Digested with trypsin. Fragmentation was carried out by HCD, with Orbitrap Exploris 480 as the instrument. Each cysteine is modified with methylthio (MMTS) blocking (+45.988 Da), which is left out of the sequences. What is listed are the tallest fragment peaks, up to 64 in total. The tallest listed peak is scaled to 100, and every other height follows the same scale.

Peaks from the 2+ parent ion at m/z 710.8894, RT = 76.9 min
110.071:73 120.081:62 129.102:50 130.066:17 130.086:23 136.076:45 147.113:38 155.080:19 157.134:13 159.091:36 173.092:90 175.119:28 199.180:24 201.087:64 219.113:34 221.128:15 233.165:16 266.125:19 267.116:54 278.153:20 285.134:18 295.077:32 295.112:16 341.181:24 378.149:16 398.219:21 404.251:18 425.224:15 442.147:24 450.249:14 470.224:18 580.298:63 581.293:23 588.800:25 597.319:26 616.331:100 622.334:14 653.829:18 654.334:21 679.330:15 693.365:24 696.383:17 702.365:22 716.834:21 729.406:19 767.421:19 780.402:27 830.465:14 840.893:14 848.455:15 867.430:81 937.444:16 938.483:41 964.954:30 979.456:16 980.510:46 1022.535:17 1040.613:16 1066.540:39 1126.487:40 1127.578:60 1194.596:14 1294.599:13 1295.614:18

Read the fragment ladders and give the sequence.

The neutral mass of the precursor (m/z 710.8894, 2+) is 1419.764 Da.

For the y series, read from the C-terminus and start from water plus a proton (19.018):
y1 175.119: +156.101 = R
y3 450.249: +275.130 = perhaps F + Q, or K + M(+15.99) (order unknown)
y4 597.319: +147.070 = F
y5 696.383: +99.064 = V
y6 767.421: +71.038 = A
y8 938.483: +171.062 = perhaps G + N (order unknown)
y9 1066.540: +128.057 = Q
y10 1194.596: +128.056 = Q
From: last y ion; to: whole peptide (MH+); difference: 226.18 = possibly L/I + L/I

Result: [gap 226.18]QQ[gap 171.062]AVF[gap 275.130]R, incomplete where a mass is shown.

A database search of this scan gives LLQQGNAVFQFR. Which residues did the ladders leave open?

The gap of 226.18 is LL, calculated 226.168.
The gap of 171.062 is GN, calculated 171.064.
The gap of 275.130 is QF, calculated 275.127.
The peptide's calculated mass is 1419.762 Da.

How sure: 0.99
Explained peaks: 120.081 Imm-F, 175.119 y1, 199.180 a2, 450.249 y3, 580.298 y4-NH3, 597.319 y4, 654.334 y11^2, 696.383 y5, 702.365 prec-NH3^2, 767.421 y6, 938.483 y8, 1066.540 y9, 1194.596 y10